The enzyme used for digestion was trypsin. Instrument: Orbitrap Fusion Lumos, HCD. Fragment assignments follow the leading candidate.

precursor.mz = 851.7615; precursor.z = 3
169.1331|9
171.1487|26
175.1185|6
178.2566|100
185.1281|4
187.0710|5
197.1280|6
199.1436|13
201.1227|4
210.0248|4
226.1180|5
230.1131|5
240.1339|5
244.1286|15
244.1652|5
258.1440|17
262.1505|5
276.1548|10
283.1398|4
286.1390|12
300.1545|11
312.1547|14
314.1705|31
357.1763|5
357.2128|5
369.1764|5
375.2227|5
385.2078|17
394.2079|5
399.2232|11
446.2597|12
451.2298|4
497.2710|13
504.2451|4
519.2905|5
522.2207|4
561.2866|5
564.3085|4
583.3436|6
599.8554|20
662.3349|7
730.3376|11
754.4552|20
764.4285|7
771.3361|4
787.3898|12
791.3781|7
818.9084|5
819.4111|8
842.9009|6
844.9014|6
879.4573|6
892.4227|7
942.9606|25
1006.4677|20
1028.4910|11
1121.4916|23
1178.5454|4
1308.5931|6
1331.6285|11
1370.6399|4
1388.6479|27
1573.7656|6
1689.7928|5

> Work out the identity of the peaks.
{"y2 +EK": 276.15, "y3 +V": 375.22, "y4 +A": 446.26, "y5 +D": 561.29, "y6 +T": 662.33, "y7 +E": 791.38, "y8 +T": 892.42, "y9 +N": 1006.47, "y10 +N(deam)": 1121.49, "y12 +PL": 1331.63, "y13 +G": 1388.65, "y15 +GK": 1573.77, "y15++": 787.39, "y16++ +D": 844.90, "y18++ +PV": 942.96, "y20++ +GN": 1028.49, "b2 +VV": 199.14, "b3 +D": 314.17, "b4 +A": 385.21, "y2-H2O": 258.14, "y3-H2O": 357.21, "y13-H2O": 1370.64, "a2": 171.15, "int(PV-CO)": 169.13, "int(AL)": 185.13, "int(DA)": 187.07, "int(PV)": 197.13, "int(VDA)": 286.14, "int(DAL)": 300.15, "int(PVD)": 312.15, "int(DALG)": 357.18, "int(PVDG)": 369.18, "int(VDAL)": 399.22, "int(PVDGK)": 497.27}

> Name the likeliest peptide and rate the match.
{"VVDALGNPVDGKGPLN(deam)NTETDAVEK": "95%"}

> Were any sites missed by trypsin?
Total missed: 1 (after K12).